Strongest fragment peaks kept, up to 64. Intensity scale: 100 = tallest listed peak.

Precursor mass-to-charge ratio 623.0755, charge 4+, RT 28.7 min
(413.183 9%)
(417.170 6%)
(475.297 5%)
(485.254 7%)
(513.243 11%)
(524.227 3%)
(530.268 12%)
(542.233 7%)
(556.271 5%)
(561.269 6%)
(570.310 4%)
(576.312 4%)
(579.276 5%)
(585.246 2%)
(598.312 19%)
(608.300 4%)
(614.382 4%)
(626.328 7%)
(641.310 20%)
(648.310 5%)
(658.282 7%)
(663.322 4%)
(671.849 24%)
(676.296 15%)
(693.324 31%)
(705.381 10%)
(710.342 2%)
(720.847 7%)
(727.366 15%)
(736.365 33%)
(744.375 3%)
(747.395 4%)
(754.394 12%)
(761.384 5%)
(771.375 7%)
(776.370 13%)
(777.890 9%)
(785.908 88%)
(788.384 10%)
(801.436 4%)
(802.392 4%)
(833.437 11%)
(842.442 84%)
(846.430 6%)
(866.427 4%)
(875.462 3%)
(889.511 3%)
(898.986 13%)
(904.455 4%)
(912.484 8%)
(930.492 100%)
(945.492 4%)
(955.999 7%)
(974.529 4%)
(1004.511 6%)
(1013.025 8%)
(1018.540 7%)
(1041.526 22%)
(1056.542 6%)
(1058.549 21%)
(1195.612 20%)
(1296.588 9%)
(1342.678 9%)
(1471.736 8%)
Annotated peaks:
m/z 475.297: y4
m/z 705.381: y6 +TE
m/z 833.437: y7 +Q
m/z 930.492: y8 +P
m/z 1058.549: y9 +Q
m/z 1195.612: y10 +H
m/z 598.312: y10++
m/z 1342.678: y11 +F
m/z 671.849: y11++
m/z 1471.736: y12 +E
m/z 736.365: y12++
m/z 785.908: y13++ +V
m/z 842.442: y14++ +L
m/z 898.986: y15++ +L
m/z 955.999: y16++ +N
m/z 1013.025: y17++ +N
m/z 1056.542: y18++ +S
m/z 579.276: b5
m/z 693.324: b6 +N
m/z 912.484: y8-H2O
m/z 1041.526: y9-NH3
m/z 663.322: y11-NH3++
m/z 727.366: y12-H2O++
m/z 1004.511: y17-NH3++
m/z 561.269: b5-H2O
m/z 676.296: b6-NH3
m/z 788.384: b7-H2O
Putative peptide: YLTSNNLLVEFHQPQTEEAKK
ID confidence: near certain
Alternative assignments: none
Mods: none; Calculated monoisotopic mass: 2488.2598 Da; Precursor mass error: +5.3 ppm; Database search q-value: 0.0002

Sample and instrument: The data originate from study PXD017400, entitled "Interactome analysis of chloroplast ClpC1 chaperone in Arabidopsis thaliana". The analysed material came from Arabidopsis thaliana. The sample: material: rosette leaf, StrepTactin affinity eluate. The digest was prepared with trypsin. Instrument of acquisition: Q Exactive.